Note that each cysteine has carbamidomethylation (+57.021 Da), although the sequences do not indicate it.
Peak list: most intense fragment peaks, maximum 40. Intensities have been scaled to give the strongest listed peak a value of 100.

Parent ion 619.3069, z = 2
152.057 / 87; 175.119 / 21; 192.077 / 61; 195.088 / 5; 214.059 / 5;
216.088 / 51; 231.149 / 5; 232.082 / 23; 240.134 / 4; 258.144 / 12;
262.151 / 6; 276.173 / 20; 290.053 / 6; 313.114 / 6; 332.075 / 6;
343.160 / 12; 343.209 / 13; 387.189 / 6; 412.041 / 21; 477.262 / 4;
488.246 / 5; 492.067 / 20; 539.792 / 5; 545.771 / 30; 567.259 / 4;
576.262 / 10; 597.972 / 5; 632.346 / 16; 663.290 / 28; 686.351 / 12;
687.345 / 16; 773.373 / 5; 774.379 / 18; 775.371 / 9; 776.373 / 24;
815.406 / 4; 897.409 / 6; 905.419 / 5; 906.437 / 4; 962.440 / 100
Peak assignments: 576.26 y5; 663.29 y6 +S; 776.37 y7 +I; 905.42 y8 +E; 545.77 y10++ +KG; 276.17 b2 +FK; 962.44 b9; 258.14 y2-H2O; 387.19 y3-H2O; 815.41 b8-H2O
Shortlist: {"FKGEISGNEEK": "99%"}
Elemental formula: C53H84N14O20
Precursor error: +0.5 ppm
Backbone bonds with an ion: 7 of 10
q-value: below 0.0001
Species: Ruegeria pomeroyi
Residues whose order the peaks leave open: G7-E9, E10-K11

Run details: The study covers Alteromonas macleodii and Ruegeria pomeroyi DSS-3. Sample conditions: strain: DSS-3; material: cells; medium: glucose + acetate. Protease: trypsin. Data acquired on Orbitrap Fusion.